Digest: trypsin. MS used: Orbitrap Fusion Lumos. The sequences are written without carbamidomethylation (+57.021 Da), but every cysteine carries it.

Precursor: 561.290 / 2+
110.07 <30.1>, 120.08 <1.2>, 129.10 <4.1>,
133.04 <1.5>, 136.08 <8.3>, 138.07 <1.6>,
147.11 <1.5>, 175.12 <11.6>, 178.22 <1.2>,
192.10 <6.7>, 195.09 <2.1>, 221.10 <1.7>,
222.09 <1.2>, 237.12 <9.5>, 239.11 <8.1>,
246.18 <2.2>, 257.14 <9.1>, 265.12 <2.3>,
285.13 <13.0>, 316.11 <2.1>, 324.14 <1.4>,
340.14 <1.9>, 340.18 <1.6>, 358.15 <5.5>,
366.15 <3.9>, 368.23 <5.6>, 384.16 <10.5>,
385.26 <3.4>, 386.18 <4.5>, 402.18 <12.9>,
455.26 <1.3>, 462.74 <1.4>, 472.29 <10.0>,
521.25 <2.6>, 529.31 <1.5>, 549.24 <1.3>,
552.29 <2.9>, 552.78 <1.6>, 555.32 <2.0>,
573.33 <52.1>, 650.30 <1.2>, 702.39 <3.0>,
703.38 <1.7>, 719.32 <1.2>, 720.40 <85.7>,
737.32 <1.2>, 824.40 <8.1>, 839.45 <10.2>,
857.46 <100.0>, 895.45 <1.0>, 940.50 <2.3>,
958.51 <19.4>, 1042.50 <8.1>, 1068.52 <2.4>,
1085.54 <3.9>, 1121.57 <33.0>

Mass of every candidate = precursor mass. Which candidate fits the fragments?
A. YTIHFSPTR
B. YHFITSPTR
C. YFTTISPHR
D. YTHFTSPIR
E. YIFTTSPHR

It is D, YTHFTSPIR. For the b and y ions, the match counts are 4 for A, 2 for B, 2 for C, 12 for D and 2 for E.

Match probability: 0.99
Ion assignments:
- y1, 175.12
- y3, 385.26
- y4, 472.29
- y5, 573.33
- y6, 720.40
- y7, 857.46
- y8, 958.51
- b2, 265.12
- b3, 402.18
- b4, 549.24
- b5, 650.30
- b6, 737.32
- y3-17, 368.23
- y4-17, 455.26
- y5-18, 555.32
- y6-18, 702.39
- y6-17, 703.38
- y7-18, 839.45
- y8-18, 940.50
- b3-18, 384.16
- a2, 237.12
- a4, 521.25
- precursor-18^2, 552.29
- precursor-17^2, 552.78
- precursor, 1121.57
- internal TH-18, 221.10
- internal TH, 239.11
- internal HF-28, 257.14
- internal HF, 285.13
- internal THF, 386.18
- H immonium, 110.07
- F immonium, 120.08
- Y immonium, 136.08